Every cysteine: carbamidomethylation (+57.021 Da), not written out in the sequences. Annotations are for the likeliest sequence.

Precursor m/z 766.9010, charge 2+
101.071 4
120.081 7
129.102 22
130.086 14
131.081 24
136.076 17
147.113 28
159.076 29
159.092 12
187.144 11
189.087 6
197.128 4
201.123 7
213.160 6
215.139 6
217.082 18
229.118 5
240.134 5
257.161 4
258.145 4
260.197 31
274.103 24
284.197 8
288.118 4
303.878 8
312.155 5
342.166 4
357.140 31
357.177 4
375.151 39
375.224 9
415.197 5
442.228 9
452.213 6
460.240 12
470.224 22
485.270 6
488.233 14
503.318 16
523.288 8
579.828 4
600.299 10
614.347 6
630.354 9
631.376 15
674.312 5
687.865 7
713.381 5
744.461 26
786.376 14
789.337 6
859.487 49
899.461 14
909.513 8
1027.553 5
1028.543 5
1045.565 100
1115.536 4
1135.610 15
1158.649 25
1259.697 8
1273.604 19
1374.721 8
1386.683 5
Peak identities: 101.071 Q immonium, 129.102 y1-H2O, 130.086 y1-NH3, 131.081 a2, 147.113 y1, 159.076 b2, 159.092 W immonium, 187.144 internal TL-CO, 189.087 internal DT-CO, 197.128 internal TL-H2O, 201.123 internal DI-CO, 215.139 internal TL, 217.082 internal DT, 229.118 internal DI, 257.161 internal QK, 260.197 y2, 274.103 b3, 288.118 internal ADT, 357.140 b4-H2O, 357.177 internal DIQ, 375.151 b4, 375.224 y3, 415.197 internal LWD, 460.240 a5, 470.224 b5-H2O, 485.270 internal DIQK, 488.233 b5, 503.318 y4, 523.288 y8^2, 579.828 y9^2, 614.347 y5-NH3, 630.354 y10^2, 631.376 y5, 674.312 b6, 687.865 y11^2, 744.461 y6, 789.337 b7, 859.487 y7, 1027.553 y8-H2O, 1028.543 y8-NH3, 1045.565 y8, 1158.649 y9, 1259.697 y10, 1273.604 b11, 1374.721 y11, 1386.683 b12
Assignment: SADTLWDIQKDLK, high
Chemical formula: C68H109N17O23
Monoisotopic mass: 1531.7882 Da
Error: -0.5 ppm
Share of listed intensity explained: 83%
Backbone bonds with an ion: 11 of 12
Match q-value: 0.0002
Neutral mass: 1531.787 Da

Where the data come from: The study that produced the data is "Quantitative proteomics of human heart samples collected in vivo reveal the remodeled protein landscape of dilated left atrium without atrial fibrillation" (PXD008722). Species: Homo sapiens. The sample: material: right atrium biopsy; clinical group: mitral valve regurgitation; fraction: 1. Protease for the digest: trypsin. Fragmentation: HCD; instrument: Q Exactive.